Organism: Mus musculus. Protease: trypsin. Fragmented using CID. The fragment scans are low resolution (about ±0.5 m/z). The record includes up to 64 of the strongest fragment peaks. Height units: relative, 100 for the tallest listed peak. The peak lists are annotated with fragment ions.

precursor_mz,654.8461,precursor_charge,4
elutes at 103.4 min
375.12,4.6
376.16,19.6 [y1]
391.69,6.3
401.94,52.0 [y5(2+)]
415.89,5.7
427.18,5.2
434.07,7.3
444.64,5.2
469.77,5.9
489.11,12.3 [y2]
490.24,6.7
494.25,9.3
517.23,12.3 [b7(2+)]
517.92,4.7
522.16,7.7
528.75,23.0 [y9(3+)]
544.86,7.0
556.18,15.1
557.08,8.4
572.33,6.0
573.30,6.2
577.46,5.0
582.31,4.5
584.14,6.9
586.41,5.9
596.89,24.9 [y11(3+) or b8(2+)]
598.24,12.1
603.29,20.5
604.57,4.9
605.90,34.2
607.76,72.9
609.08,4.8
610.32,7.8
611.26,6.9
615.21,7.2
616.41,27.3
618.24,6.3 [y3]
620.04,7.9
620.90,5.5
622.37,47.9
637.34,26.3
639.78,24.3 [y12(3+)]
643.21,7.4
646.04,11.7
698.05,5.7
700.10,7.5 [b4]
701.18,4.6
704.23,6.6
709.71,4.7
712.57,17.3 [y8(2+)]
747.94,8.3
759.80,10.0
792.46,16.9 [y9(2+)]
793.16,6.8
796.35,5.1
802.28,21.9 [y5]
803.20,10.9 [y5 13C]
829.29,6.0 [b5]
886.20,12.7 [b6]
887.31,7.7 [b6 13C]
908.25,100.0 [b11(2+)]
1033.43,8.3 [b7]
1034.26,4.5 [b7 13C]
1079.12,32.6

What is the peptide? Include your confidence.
{"(+229.16)-IEVEEGFC(+57.02)S(+79.97)PK(+229.16)PSEIK(+229.16)": "98%"}

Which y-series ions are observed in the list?
y1, y2, y3, y5, y8, y9 and y12.